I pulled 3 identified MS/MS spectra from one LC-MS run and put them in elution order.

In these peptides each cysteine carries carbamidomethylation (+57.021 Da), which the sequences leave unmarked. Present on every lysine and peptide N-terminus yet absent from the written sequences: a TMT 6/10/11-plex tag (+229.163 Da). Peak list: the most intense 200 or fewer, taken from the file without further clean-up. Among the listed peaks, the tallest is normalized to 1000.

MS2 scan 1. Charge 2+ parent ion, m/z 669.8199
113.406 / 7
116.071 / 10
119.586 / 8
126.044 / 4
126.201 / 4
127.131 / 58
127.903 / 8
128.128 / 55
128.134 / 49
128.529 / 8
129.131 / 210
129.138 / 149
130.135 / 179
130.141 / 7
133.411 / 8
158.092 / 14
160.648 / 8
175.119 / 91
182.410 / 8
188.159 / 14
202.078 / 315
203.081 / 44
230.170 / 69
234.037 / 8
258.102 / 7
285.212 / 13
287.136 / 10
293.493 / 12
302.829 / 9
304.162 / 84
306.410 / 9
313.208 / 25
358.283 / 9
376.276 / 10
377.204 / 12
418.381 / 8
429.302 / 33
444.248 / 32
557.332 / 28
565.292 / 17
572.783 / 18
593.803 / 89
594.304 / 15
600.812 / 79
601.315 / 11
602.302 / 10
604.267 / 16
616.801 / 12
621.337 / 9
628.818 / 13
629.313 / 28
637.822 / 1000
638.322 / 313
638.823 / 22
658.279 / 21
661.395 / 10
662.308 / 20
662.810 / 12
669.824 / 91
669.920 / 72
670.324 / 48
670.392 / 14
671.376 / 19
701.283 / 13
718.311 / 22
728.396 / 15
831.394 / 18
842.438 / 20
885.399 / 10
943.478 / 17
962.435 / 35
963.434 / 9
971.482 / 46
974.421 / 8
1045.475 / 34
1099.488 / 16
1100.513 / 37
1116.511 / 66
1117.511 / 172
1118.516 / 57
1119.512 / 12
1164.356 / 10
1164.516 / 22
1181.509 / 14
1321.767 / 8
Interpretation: M[Oxidation]MINGNEER
Probability correct: 90%
Elemental formula: C50[13C]4H92N15[15N]O19S2 | Intensity explained: 65% | Observed mass: 1337.625 Da | Residues whose order the peaks leave open: G5-E7
Annotated peaks: 127.13: reporter, 128.13: reporter, 128.13: reporter, 129.13: reporter, 129.14: reporter, 130.14: reporter, 130.14: reporter, 158.09: y(1)-NH3+, 175.12: y(1)+, 230.17: cleaved tag, 287.14: y(2)-NH3+, 304.16: y(2)+, 377.20: b(1)+, 444.25: b(2)-CH4SO+, 557.33: b(3)-CH4SO+, 604.27: y(5)+, 637.82: parent-CH4SO++, 638.32: parent-CH4SO++ iso1, 638.82: parent-CH4SO++ iso2, 669.82: parent++, 670.32: parent++ iso1, 671.38: b(4)-CH4SO+, 701.28: y(6)-NH3+, 718.31: y(6)+, 728.40: b(5)-CH4SO+, 831.39: y(7)+, 842.44: b(6)-CH4SO+, 962.44: y(8)+, 963.43: y(8)+ iso1, 971.48: b(7)-CH4SO+, 1164.52: b(8)+

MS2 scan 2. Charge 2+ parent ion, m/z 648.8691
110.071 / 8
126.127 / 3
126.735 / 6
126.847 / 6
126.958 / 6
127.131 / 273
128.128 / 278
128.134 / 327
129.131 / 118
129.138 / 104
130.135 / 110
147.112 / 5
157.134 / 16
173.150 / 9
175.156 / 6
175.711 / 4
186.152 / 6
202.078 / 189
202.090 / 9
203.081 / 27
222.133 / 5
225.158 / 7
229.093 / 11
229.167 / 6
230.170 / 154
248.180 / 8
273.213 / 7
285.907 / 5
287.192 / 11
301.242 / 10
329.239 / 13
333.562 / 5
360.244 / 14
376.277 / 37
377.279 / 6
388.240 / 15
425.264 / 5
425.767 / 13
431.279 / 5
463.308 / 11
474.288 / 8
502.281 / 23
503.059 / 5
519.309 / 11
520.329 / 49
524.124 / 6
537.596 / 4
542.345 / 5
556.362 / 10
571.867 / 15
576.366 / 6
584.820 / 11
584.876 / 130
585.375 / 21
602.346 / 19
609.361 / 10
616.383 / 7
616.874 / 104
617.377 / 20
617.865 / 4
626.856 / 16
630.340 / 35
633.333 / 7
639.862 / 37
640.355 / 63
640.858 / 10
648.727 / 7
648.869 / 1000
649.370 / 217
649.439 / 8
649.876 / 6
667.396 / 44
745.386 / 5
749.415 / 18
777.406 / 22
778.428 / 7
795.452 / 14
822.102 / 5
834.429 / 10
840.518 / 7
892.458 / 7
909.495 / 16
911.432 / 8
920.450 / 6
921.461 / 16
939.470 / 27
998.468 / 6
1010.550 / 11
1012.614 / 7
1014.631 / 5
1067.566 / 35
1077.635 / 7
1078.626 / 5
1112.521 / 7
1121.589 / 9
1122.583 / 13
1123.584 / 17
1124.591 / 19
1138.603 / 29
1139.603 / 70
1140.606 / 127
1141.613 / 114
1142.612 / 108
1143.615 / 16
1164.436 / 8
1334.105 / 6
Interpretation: GTNQFGSK
Probability correct: 99%
Elemental formula: C51[13C]8H95N13[15N]2O17 | Intensity explained: 68% | Observed mass: 1295.724 Da | Residues whose order the peaks leave open: none
Annotated peaks: 126.13: reporter, 127.13: reporter, 128.13: reporter, 128.13: reporter, 129.13: reporter, 129.14: reporter, 130.14: reporter, 230.17: cleaved tag, 287.19: b(1)+, 360.24: a(2)+, 376.28: y(1)+, 377.28: y(1)+ iso1, 388.24: b(2)+, 463.31: y(2)+, 474.29: a(3)+, 502.28: b(3)+, 520.33: y(3)+, 602.35: a(4)+, 630.34: b(4)+, 639.86: parent-H2O++, 640.36: parent-NH3++, 640.86: parent-NH3++ iso1, 648.87: parent++, 649.37: parent++ iso1, 649.88: parent++ iso2, 667.40: y(4)+, 749.42: a(5)+, 777.41: b(5)+, 778.43: y(5)-NH3+, 795.45: y(5)+, 834.43: b(6)+, 909.50: y(6)+, 921.46: b(7)+, 1010.55: y(7)+

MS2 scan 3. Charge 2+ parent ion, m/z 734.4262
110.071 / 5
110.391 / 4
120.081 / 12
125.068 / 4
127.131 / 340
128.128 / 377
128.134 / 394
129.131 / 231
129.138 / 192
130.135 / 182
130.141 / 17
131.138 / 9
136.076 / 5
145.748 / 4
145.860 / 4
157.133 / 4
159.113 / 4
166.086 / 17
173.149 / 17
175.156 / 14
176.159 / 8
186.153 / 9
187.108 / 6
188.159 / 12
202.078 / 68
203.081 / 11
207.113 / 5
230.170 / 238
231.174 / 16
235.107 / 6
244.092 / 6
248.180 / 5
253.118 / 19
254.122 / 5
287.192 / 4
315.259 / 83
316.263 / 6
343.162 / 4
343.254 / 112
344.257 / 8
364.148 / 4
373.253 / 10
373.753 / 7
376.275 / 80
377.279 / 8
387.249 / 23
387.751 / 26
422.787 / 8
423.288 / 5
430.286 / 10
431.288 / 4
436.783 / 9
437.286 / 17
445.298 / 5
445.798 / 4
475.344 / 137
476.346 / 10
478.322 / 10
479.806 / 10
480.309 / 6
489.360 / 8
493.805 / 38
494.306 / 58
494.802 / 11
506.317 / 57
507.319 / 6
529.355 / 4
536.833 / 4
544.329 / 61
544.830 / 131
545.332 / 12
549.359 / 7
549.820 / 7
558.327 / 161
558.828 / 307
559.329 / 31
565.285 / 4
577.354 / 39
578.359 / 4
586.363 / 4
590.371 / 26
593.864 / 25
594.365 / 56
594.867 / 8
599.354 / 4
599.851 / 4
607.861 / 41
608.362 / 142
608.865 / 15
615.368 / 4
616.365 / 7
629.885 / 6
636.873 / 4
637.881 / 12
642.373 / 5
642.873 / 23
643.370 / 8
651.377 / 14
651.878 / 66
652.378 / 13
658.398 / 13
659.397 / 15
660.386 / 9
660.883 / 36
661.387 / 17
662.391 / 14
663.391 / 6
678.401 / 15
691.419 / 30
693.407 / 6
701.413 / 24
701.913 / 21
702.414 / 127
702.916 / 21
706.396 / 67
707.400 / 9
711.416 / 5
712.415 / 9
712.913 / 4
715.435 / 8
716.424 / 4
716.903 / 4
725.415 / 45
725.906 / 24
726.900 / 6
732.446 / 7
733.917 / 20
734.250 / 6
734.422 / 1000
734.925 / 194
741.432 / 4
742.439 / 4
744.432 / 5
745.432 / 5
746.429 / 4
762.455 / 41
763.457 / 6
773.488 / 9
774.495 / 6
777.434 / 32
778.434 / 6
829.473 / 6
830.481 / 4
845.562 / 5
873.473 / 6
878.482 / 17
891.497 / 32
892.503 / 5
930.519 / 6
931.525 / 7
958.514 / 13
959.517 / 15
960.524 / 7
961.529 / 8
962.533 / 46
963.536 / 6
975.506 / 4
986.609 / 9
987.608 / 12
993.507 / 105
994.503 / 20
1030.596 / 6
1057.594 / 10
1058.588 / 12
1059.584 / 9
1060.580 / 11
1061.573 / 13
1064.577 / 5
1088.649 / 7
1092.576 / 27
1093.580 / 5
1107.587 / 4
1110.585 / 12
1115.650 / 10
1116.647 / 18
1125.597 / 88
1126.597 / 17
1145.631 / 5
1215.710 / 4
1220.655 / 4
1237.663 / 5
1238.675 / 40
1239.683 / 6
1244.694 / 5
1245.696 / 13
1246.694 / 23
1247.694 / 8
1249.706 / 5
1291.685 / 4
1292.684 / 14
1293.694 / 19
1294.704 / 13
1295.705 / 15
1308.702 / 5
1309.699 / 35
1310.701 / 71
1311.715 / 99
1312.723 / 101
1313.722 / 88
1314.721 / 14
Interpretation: IYAEATDVK
Probability correct: 99%
Elemental formula: C61[13C]8H112N12[15N]2O20 | Intensity explained: 60% | Protein match: cytochrome-c oxidase (AOB46_06830, A0A0N0IX38) | Observed mass: 1466.838 Da | Residues whose order the peaks leave open: none
Annotated peaks: 127.13: reporter, 128.13: reporter, 128.13: reporter, 129.13: reporter, 129.14: reporter, 130.14: reporter, 130.14: reporter, 131.14: reporter, 136.08: imm Y, 230.17: cleaved tag, 231.17: cleaved tag iso1, 315.26: a(1)+, 316.26: a(1)+ iso1, 343.25: b(1)+, 344.26: b(1)+ iso1, 364.15: internal YAE, 376.28: y(1)+, 377.28: y(1)+ iso1, 475.34: y(2)+, 476.35: y(2)+ iso1, 478.32: a(2)+, 506.32: b(2)+, 507.32: b(2)+ iso1, 549.36: a(3)+, 577.35: b(3)+, 578.36: b(3)+ iso1, 590.37: y(3)+, 678.40: a(4)+, 691.42: y(4)+, 706.40: b(4)+, 707.40: b(4)+ iso1, 725.42: parent-H2O++, 725.91: parent-NH3++, 734.42: parent++, 734.93: parent++ iso1, 745.43: y(5)-NH3+, 746.43: y(5)-NH3+ iso1, 762.46: y(5)+, 763.46: y(5)+ iso1, 777.43: b(5)+, 778.43: b(5)+ iso1, 878.48: b(6)+, 891.50: y(6)+, 892.50: y(6)+ iso1, 962.53: y(7)+, 963.54: y(7)+ iso1, 975.51: b(7)-H2O+, 993.51: b(7)+, 994.50: b(7)+ iso1, 1064.58: a(8)+, 1092.58: b(8)+, 1093.58: b(8)+ iso1, 1107.59: y(8)-H2O+, 1125.60: y(8)+, 1126.60: y(8)+ iso1

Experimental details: The sample derives from Chryseobacterium sp. P567. Sample conditions: strain: WX1; material: cells; time: 24 h; medium: doxycycline degradation medium. Cleaved with trypsin. Instrument: Orbitrap Exploris 480, HCD.